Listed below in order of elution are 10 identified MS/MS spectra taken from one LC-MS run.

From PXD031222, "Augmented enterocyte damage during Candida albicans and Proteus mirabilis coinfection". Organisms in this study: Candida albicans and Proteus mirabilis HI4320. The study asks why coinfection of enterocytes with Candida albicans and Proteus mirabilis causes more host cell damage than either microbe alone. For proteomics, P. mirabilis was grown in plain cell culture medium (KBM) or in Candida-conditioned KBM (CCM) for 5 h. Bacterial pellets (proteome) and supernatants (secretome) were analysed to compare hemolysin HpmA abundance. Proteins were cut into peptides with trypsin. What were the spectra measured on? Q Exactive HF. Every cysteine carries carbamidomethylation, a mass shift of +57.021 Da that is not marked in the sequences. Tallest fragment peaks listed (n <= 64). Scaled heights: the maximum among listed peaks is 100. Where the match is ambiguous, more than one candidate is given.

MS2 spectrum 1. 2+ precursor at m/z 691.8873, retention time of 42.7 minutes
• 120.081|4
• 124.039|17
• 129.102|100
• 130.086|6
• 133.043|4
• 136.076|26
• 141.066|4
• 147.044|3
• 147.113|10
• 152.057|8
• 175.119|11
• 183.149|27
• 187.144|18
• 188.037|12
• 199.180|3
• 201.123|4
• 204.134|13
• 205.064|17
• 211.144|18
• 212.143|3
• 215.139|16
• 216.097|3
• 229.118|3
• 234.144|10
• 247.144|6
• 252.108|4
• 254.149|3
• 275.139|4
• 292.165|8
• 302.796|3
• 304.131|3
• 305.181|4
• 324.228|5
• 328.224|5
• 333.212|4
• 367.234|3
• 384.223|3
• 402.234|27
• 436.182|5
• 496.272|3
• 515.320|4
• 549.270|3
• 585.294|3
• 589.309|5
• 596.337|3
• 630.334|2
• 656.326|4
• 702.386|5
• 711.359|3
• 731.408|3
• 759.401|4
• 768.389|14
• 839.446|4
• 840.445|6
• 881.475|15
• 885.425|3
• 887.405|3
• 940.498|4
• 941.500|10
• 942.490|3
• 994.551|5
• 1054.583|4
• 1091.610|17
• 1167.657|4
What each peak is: y1 +K (147.11) | y2 +S (234.14) | y3 +V (333.21) | y4 +Y (496.27) | y6 +TN (711.36) | y7 +G (768.39) | y8 +L (881.48) | y9 +L (994.55) | y10 +P (1091.61) | b2 +YK (292.17) | y1-H2O (129.10) | y1-NH3 (130.09) | b2-NH3 (275.14) | PLL internal (324.23) | GTNY internal (436.18) | PLLGTN internal (596.34) | immonium Y (136.08)
Possible identities:
1. YKPLLGTNYVSK | 0.99
Calculated mass: 1381.7606 Da
Intensity explained: 42%
Probable second peptide in the scan: TILITHLQQTGR, charge 2, m/z 690.90; its peaks: y1 (175.12) | b2 (215.14) | b3 (328.22) | y6 (702.39) | y7 (839.45) | y8 (940.50)

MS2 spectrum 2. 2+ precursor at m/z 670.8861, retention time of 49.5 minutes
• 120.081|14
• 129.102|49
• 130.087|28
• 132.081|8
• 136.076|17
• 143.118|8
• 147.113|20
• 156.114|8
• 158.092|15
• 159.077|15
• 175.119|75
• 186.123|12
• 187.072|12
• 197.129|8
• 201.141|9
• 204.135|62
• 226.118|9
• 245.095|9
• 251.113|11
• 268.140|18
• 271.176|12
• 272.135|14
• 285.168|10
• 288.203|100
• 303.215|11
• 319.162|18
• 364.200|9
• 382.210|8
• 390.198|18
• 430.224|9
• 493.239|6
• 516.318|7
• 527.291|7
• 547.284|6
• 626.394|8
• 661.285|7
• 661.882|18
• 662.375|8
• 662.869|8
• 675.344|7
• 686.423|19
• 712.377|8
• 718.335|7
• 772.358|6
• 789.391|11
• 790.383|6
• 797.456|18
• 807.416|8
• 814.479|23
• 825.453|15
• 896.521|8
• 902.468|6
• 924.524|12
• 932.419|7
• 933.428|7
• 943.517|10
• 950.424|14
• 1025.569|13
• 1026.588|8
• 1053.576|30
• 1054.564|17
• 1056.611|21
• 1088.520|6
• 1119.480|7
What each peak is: y1 +R (175.12) | y2 +L (288.20) | y4 +VE (516.32) | y6 +GL (686.42) | y7 +Q (814.48) | y8 +E (943.52) | y9 +L (1056.61) | b2 +QR (285.17) | b4 +LE (527.29) | b6 +QG (712.38) | b7 +L (825.45) | b8 +V (924.52) | b9 +E (1053.58) | y1-NH3 (158.09) | y2-NH3 (271.18) | y7-NH3 (797.46) | b2-NH3 (268.14) | a9 (1025.57) | precursor-H2O++ (661.88) | precursor-NH3++ (662.38)
Possible identities:
1. QRLEQGLVELR | 0.99
Calculated mass: 1339.7572 Da
Intensity explained: 45%

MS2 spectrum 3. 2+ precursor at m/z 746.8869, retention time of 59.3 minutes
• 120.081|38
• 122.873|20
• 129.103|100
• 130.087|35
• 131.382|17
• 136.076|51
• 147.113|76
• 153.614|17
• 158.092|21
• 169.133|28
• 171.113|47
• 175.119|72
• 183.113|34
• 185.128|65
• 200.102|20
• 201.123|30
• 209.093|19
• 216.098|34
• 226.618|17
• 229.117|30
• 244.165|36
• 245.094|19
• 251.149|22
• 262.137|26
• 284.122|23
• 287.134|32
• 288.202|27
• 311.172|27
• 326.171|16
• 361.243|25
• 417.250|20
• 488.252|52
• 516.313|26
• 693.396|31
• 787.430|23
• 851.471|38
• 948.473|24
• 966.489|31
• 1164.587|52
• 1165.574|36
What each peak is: y1 +K (147.11) | y3 +TL (361.24) | y6 +GQF (693.40) | y8 +GT (851.47) | y9 +D (966.49) | y11 +PT (1164.59) | b2 +LS (201.12) | y1-H2O (129.10) | y1-NH3 (130.09) | y9-H2O (948.47) | b2-H2O (183.11) | b3-H2O (311.17) | GTG internal (216.10) | TGQ internal (287.13) | immonium F (120.08)
Possible identities:
1. LSQPTDGTGQFTLK | 0.99
Calculated mass: 1491.7569 Da
Intensity explained: 45%

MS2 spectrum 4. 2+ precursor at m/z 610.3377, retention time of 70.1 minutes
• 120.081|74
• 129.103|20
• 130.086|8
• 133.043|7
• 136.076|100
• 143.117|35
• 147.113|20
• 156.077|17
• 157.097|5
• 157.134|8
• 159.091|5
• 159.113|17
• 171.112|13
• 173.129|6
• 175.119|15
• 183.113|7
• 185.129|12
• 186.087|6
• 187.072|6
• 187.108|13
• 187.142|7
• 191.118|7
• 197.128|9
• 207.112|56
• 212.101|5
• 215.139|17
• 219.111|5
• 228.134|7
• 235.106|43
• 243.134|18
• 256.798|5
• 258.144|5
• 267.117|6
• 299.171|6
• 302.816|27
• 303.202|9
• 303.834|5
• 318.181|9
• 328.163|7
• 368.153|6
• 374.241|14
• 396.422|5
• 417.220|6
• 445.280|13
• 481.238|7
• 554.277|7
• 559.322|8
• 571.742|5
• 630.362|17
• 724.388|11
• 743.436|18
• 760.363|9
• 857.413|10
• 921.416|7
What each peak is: y1 +K (147.11) | y3 +GV (303.20) | y4 +A (374.24) | y5 +A (445.28) | y6 +N (559.32) | y7 +A (630.36) | y8 +I (743.44) | b2 +YA (235.11) | y1-H2O (129.10) | y1-NH3 (130.09) | a2 (207.11) | AGV internal (228.13) | IAN internal (299.17) | ANAA internal (328.16) | immonium Y (136.08)
Possible identities:
1. YALEIANAAGVK | 0.99
Calculated mass: 1218.6608 Da
Intensity explained: 44%

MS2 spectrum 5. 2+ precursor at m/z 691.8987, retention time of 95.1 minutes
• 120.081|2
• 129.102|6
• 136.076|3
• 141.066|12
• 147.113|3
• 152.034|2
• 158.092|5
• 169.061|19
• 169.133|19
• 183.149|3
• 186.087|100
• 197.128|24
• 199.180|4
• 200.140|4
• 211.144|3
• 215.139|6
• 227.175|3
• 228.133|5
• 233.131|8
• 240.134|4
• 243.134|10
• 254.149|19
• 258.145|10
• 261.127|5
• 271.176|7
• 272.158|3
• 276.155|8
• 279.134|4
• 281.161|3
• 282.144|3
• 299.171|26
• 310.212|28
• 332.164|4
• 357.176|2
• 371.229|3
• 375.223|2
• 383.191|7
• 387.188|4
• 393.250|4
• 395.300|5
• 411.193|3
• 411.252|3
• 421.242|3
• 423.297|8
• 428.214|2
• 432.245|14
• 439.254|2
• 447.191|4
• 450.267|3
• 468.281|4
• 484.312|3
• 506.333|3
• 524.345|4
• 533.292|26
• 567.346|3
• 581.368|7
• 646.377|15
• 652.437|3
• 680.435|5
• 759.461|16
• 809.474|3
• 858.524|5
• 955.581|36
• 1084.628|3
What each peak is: y1 +K (147.11) | y2 +E (276.16) | y3 +V (375.22) | y4 +G (432.25) | y5 +T (533.29) | y6 +I (646.38) | y7 +L (759.46) | y8 +V (858.52) | y9 +P (955.58) | y10 +E (1084.63) | b2 +AN (186.09) | b3 +L (299.17) | b4 +E (428.21) | y1-H2O (129.10) | y2-H2O (258.15) | y7-H2O++ (371.23) | b2-NH3 (169.06) | b3-H2O (281.16) | b3-NH3 (282.14) | a2 (158.09) | a3 (271.18) | PV-CO internal (169.13) | PV internal (197.13) | LI-CO internal (199.18) | NL-CO internal (200.14) | IT internal (215.14) | LI internal (227.18) | NL internal (228.13) | LE internal (243.13) | ITG-H2O internal (254.15) | ITG internal (272.16) | PVL internal (310.21) | NLE internal (357.18) | TGVE internal (387.19) | PVLI internal (423.30) | LEPV internal (439.25) | PVLIT internal (524.35) | PVLITG internal (581.37)
Possible identities:
1. ANLEPVLITGVEK | 0.99
Calculated mass: 1381.7817 Da
Intensity explained: 82%

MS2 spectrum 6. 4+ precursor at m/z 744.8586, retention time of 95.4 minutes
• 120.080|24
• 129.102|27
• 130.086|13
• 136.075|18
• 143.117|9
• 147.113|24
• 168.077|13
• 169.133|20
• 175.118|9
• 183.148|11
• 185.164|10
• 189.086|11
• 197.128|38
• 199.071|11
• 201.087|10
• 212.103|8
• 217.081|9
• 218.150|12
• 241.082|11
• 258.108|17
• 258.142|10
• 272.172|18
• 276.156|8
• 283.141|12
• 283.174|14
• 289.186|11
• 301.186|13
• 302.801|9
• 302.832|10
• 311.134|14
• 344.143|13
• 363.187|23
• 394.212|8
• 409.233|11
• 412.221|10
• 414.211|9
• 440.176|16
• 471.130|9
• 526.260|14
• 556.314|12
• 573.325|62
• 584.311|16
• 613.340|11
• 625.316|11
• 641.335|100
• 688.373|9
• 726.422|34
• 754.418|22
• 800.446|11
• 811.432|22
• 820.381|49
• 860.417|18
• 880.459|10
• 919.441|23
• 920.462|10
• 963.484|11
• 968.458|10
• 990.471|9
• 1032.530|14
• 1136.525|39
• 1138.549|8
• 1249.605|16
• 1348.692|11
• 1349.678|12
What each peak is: y1 +K (147.11) | y2 +A (218.15) | y6 (688.37) | y8 +GD (860.42) | y10 +FE (1136.53) | y11 +I (1249.61) | y11++ (625.32) | y12 +V (1348.69) | y14+++ +DI (526.26) | b4 (414.21) | b6 +VA (584.31) | b7 +G (641.34) | b8 +I (754.42) | b9 +G (811.43) | y1-H2O (129.10) | y1-NH3 (130.09) | b10-H2O (880.46) | b12-H2O (1138.55) | a7 (613.34) | a8 (726.42) | DDI internal (344.14) | immonium F (120.08)
Possible identities:
1. ARGEVAGIGSEEEDDIVIFEGDRAENAK | 0.90
Calculated mass: 2975.4108 Da
Intensity explained: 43%
Probable second peptide in the scan: EAGAELVGMDDLAAK, charge 2, m/z 745.36; its peaks: b2 (201.09) | b3 (258.11) | y3 (289.19) | y8 (820.38) | y10 (1032.53)

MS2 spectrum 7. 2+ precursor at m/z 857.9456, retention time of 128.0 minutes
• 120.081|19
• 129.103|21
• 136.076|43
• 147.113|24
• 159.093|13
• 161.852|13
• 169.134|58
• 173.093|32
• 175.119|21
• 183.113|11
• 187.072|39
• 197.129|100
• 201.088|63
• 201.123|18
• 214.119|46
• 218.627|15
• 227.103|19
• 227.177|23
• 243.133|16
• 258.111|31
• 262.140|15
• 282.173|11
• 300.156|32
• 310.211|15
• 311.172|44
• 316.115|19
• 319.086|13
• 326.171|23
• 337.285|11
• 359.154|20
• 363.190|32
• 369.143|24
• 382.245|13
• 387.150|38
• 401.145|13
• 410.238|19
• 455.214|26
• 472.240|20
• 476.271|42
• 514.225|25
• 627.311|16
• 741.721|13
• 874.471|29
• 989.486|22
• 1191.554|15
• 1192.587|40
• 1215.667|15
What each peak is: y1 +K (147.11) | y2 +D (262.14) | y3 +T (363.19) | y4 +L (476.27) | y8 (874.47) | y9 +D (989.49) | y11 +LL (1215.67) | b2 +AE (201.09) | b3 +G (258.11) | b4 +E (387.15) | y1-H2O (129.10) | b4-H2O (369.14) | a2 (173.09) | GEI internal (300.16) | EGE internal (316.12) | DGNN internal (401.15)
Possible identities:
1. AEGEILLDGNNILTDK | 0.99
Calculated mass: 1713.8785 Da
Intensity explained: 37%

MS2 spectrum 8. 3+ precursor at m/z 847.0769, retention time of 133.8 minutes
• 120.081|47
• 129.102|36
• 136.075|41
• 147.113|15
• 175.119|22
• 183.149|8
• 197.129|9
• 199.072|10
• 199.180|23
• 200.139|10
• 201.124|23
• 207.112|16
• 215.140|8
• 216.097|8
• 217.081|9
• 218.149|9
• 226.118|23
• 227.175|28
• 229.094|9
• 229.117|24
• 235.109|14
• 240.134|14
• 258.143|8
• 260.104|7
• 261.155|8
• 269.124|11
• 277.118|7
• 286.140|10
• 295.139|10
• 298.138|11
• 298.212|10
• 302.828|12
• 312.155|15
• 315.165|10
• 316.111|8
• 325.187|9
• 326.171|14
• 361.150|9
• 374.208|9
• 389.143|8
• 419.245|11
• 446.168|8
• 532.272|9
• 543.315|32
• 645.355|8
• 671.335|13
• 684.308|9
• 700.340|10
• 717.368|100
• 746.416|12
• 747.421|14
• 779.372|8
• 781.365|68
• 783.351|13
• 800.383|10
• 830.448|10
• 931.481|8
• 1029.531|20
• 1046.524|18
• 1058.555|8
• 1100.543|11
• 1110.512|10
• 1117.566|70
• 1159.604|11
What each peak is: y1 +R (175.12) | y5 (684.31) | y6 +P (781.37) | b2 +AK (200.14) | b6 (671.34) | b7 +E (800.38) | y6-CH4SO (717.37) | y7-CH4SO (830.45) | y9-CH4SO (1046.52) | y10-CH4SO (1159.60) | b3-NH3 (312.16) | b7-NH3 (783.35) | GTV-H2O internal (240.13) | GTV internal (258.14) | LPN internal (325.19) | EMQG internal (446.17) | immonium F (120.08)
Possible identities:
1. AKEDNIEMQGTVLDTLPNTM(+15.99)FR | 0.90
Calculated mass: 2538.2094 Da
Intensity explained: 36%

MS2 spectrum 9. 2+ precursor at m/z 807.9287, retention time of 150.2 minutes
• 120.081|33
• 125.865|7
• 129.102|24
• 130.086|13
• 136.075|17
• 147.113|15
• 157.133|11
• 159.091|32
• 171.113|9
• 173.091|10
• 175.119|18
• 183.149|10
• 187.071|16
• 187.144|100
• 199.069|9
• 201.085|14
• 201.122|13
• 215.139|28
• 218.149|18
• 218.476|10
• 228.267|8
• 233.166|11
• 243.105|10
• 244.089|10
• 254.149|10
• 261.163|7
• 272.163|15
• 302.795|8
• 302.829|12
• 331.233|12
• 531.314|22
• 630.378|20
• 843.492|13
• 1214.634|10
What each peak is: y1 +K (147.11) | y2 +A (218.15) | y3 +I (331.23) | y5 +AE (531.31) | y6 +V (630.38) | y8 +NV (843.49) | y11 +GWQ (1214.63) | b2 +TL (215.14) | b3 +G (272.16) | y1-H2O (129.10) | y1-NH3 (130.09) | y2-NH3 (201.12) | b3-H2O (254.15) | a2 (187.14) | LG internal (171.11) | AE-CO internal (173.09) | GE internal (187.07) | AE internal (201.09) | immonium W (159.09)
Possible identities:
1. TLGEGWQNVVAEIAK | 0.99
Calculated mass: 1613.8413 Da
Intensity explained: 68%

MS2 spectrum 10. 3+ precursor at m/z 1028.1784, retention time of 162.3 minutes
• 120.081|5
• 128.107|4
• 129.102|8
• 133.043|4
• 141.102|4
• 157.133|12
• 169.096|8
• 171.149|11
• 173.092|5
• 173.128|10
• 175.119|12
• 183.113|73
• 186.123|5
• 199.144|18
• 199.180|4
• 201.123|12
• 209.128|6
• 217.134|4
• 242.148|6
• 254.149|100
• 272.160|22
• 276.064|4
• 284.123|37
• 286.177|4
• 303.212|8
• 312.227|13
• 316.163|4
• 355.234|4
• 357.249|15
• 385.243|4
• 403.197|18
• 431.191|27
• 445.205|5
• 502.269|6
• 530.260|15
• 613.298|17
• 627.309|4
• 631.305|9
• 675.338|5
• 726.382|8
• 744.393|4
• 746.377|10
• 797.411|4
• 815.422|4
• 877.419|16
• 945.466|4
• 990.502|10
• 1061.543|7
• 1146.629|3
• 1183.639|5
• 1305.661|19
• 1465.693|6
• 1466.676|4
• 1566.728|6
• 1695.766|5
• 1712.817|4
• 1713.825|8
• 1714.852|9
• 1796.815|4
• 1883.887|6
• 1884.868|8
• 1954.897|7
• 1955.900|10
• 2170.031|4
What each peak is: y1 +R (175.12) | y2 +K (303.21) | y5 +NEE (675.34) | y6 +A (746.38) | y7 +M (877.42) | y8 +I (990.50) | y9 +A (1061.54) | y11 +PF (1305.66) | y12 +C (1465.69) | y13 +T (1566.73) | y14 +E (1695.77) | y15 +T (1796.82) | y16 +S (1883.89) | y17 +A (1954.90) | b2 +VT (201.12) | b3 +A (272.16) | b4 +I (385.24) | b8 (815.42) | b2-H2O (183.11) | b3-H2O (254.15) | b8-H2O (797.41) | a2 (173.13) | a4 (357.25) | PA-CO internal (141.10) | PA internal (169.10) | TA internal (173.09) | PAD internal (284.12) | TAI internal (286.18) | PFA internal (316.16) | PADF internal (431.19) | PADFV internal (530.26) | PADFVT internal (631.31) | immonium F (120.08) | immonium C(cam) (133.04) | y17 isotope (1955.90)
Possible identities:
1. VTAIPADFVTIASTETCPFAIMANEEKR | 0.99
Calculated mass: 3081.5151 Da
Intensity explained: 70%